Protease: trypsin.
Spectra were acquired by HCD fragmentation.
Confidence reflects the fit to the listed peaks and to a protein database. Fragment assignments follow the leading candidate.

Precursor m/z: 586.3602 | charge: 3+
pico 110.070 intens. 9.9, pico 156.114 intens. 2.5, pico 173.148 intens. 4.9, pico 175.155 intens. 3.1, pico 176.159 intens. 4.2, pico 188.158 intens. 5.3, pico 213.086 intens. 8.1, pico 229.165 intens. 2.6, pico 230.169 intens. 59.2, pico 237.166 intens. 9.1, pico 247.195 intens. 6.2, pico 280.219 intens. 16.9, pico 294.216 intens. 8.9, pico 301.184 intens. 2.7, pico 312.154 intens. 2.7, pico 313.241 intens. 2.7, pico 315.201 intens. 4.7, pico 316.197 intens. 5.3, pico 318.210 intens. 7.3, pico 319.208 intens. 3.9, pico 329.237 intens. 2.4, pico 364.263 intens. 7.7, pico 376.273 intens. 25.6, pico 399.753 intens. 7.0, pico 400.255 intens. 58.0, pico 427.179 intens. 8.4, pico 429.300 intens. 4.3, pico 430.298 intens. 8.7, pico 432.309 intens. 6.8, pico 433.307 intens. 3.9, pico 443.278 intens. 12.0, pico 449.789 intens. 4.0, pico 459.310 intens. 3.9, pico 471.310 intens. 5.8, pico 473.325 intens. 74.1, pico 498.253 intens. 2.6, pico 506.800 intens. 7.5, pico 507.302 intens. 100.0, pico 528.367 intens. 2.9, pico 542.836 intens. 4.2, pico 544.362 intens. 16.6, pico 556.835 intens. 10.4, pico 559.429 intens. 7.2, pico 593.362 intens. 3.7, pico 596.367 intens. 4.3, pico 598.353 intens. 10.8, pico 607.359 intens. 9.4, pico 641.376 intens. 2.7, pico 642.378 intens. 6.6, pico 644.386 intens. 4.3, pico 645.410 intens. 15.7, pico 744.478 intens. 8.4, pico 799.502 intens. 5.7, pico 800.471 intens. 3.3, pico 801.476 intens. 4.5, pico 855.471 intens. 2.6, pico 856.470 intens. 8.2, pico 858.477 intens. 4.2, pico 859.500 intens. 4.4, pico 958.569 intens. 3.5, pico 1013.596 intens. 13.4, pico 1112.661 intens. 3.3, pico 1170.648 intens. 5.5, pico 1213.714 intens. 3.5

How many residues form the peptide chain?
Its length is 10 residues.

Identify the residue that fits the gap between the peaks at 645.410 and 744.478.
The interval measures 99.068 and matches valine (V), residue mass 99.068.

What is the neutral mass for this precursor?
The calculation (m/z − 1.00728) × 3 returns 1756.059 Da.

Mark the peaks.
internal-PD = 213.086; intact tag = 230.169; y2++ = 237.166; b1++ = 294.216; internal-PDV = 312.154; y1 = 376.273; b3++ = 400.255; internal-PDVD = 427.179; b4++ = 449.789; y2 = 473.325; b5++ = 507.302; y3 = 544.362; b6++ = 556.835; a1 = 559.429; b7-H2O++ = 598.353; b7++ = 607.359; y4 = 645.410; y5 = 744.478; b3 = 799.502; y6 = 859.500; y7 = 958.569; b5 = 1013.596; b6 = 1112.661; y9 = 1170.648; b7 = 1213.714

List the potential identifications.
1. [+229.1629]-K[+229.1629]PDVDVTAPK[+229.1629] [0.99]

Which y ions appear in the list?
y1, y2, y3, y4, y5, y6, y7 and y9.

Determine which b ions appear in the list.
b1, b3, b4, b5, b6 and b7.

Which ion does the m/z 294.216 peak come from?
m/z 294.216: b1++, the first residue (K), charge 2+.

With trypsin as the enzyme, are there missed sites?
No site was missed.